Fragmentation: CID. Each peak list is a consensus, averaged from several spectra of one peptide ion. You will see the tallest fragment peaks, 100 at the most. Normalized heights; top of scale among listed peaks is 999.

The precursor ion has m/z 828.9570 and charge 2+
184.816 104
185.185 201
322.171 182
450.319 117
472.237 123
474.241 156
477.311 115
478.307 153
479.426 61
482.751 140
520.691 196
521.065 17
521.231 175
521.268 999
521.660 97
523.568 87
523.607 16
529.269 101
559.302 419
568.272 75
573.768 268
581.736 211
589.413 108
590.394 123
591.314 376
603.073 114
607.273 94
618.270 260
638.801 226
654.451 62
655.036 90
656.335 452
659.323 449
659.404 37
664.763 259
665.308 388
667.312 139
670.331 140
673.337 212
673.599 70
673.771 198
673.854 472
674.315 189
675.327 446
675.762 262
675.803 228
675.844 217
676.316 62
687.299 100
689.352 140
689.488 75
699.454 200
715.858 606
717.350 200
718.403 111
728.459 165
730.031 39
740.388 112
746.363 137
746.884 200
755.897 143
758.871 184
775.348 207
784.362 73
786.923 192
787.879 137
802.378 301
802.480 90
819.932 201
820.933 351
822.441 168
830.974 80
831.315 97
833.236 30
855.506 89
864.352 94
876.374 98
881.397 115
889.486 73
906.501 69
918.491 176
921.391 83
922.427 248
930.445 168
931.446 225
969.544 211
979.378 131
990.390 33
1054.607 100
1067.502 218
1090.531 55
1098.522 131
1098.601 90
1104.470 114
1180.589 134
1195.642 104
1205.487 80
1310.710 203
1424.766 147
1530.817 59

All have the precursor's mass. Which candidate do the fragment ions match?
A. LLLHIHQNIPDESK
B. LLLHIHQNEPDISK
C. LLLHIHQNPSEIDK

B. Matched b and y ion counts: 11 for A, 14 for B and 12 for C.

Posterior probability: 0.99
Ions assigned:
715.858,y12++
659.323,y11++
559.302,y5
802.378,y7
1067.502,y9
969.544,b8
819.932,prec-H2O++
746.884,b13-H2O++
930.445,y8
755.897,b13++
670.331,y6-H2O
1180.589,y10
590.394,b5
477.311,b4
1195.642,b10
1098.601,b9
855.506,b7
784.362,y7-H2O